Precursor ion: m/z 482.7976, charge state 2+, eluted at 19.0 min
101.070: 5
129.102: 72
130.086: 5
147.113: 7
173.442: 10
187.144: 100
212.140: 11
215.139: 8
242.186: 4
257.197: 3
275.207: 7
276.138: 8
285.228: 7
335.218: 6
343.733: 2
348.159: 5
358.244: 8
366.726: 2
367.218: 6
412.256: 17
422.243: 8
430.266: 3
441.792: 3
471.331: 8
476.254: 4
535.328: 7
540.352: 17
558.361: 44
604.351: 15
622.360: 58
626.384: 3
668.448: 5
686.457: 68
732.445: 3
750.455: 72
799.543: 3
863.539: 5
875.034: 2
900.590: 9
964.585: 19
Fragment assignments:
147.113  y1+
275.207  y2+
422.243  y3+
535.328  y4+
622.360  y5+
750.455  y6+
863.539  y7+
215.139  b2+
430.266  b4+
129.102  y1-H2O+
130.086  y1-NH3+
257.197  y2-H2O+
358.244  y3-CH4SO+
471.331  y4-CH4SO+
558.361  y5-CH4SO+
604.351  y5-H2O+
686.457  y6-CH4SO+
732.445  y6-H2O+
366.726  y6-H2O++
367.218  y6-NH3++
799.543  y7-CH4SO+
412.256  b4-H2O+
626.384  b6-CH4SO+
187.144  a2+
964.585  prec+
242.186  int. LK
276.138  int. M[Oxidation]K
348.159  int. SIM[Oxidation]
476.254  int. KSIM[Oxidation]
Best candidate: TLKSIM[Oxidation]KK
Estimated confidence: 0.99
PTMs: oxidation on M6; Calculated mass: 963.5787 Da; Mass error: +2.0 ppm; Matched intensity: 88%; Bond coverage: 7 of 7; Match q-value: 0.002; Precursor neutral mass: 963.581 Da

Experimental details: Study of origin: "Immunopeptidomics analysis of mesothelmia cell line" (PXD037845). The biological material was derived from Homo sapiens. Protease treatment was omitted before the peptides were measured. Source instrument: Orbitrap Fusion.